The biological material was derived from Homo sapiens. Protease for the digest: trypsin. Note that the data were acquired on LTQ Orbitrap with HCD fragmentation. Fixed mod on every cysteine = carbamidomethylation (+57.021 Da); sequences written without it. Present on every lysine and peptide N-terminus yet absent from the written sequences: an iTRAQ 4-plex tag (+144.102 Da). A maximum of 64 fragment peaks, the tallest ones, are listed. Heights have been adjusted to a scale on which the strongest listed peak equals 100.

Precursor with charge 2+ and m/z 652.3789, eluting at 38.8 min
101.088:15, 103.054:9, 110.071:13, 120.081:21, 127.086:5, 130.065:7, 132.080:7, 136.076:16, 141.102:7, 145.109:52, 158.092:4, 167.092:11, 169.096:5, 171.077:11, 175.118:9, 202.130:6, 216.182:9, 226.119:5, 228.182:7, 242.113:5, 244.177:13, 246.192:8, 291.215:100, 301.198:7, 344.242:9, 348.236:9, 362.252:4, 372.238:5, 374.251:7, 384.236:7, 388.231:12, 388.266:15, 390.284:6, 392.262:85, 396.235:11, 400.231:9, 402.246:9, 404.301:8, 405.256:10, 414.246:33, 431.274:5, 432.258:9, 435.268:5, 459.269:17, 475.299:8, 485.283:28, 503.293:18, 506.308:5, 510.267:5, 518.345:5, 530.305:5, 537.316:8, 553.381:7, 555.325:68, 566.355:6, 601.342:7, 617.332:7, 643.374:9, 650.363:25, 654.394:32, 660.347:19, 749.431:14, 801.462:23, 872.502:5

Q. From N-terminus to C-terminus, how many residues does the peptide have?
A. 9 amino acid residues.

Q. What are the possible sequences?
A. VSTAFVYTK, 0.99

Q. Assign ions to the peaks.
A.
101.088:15 ?, 103.054:9 ?, 110.071:13 ?, 120.081:21 imm. F, 127.086:5 ?, 130.065:7 ?, 132.080:7 ?, 136.076:16 imm. Y, 141.102:7 ?, 145.109:52 intact tag, 158.092:4 ?, 167.092:11 ?, 169.096:5 ?, 171.077:11 ?, 175.118:9 ?, 202.130:6 ?, 216.182:9 a1, 226.119:5 ?, 228.182:7 ?, 242.113:5 ?, 244.177:13 b1, 246.192:8 ?, 291.215:100 y1, 301.198:7 ?, 344.242:9 ?, 348.236:9 ?, 362.252:4 ?, 372.238:5 ?, 374.251:7 y2-H2O, 384.236:7 ?, 388.231:12 ?, 388.266:15 ?, 390.284:6 ?, 392.262:85 y2, 396.235:11 ?, 400.231:9 ?, 402.246:9 ?, 404.301:8 ?, 405.256:10 ?, 414.246:33 b3-H2O, 431.274:5 ?, 432.258:9 b3, 435.268:5 ?, 459.269:17 ?, 475.299:8 a4, 485.283:28 b4-H2O, 503.293:18 b4, 506.308:5 ?, 510.267:5 ?, 518.345:5 ?, 530.305:5 ?, 537.316:8 y3-H2O, 553.381:7 ?, 555.325:68 y3, 566.355:6 ?, 601.342:7 ?, 617.332:7 ?, 643.374:9 prec-H2O^2, 650.363:25 b5, 654.394:32 y4, 660.347:19 ?, 749.431:14 b6, 801.462:23 y5, 872.502:5 y6

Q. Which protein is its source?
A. Apolipoprotein B-100 (APOB, P04114), residues 3704 to 3712.

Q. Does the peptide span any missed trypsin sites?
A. Missed cleavages: none.